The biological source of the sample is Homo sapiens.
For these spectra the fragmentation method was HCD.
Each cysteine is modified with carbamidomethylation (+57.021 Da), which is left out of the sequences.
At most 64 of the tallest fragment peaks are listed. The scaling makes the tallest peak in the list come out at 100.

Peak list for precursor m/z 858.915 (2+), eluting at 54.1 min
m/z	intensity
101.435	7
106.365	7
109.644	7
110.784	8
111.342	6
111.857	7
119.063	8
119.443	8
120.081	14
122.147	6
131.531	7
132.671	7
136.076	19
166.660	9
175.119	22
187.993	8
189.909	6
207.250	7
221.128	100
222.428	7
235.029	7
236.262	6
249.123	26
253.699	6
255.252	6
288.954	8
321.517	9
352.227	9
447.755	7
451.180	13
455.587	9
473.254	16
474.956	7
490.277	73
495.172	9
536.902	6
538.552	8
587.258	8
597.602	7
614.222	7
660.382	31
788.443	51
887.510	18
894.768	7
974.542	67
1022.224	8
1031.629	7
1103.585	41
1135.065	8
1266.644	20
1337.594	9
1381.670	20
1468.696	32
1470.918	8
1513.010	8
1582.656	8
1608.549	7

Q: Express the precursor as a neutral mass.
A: Applying (m/z − 1.00728) × 2 yields 1715.815 Da.

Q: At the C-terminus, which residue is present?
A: Arginine, written R.

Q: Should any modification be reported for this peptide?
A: No, none.

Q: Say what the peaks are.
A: 175.119 (y(1) +R) | 490.277 (y(4) +PAF) | 660.382 (y(6) +GL) | 788.443 (y(7) +Q) | 887.510 (y(8) +V) | 974.542 (y(9) +S) | 1103.585 (y(10) +E) | 1266.644 (y(11) +Y) | 1381.670 (y(12) +D) | 1468.696 (y(13) +S) | 249.123 (b(2) +TF) | 451.180 (b(4) +SD) | 473.254 (y(4)-17) | 221.128 (a(2)) | 495.172 (internal SDYE) | 120.081 (Imm-F) | 136.076 (Imm-Y)

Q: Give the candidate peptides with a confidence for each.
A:
  TFSDYESVQGLPAFR [0.99]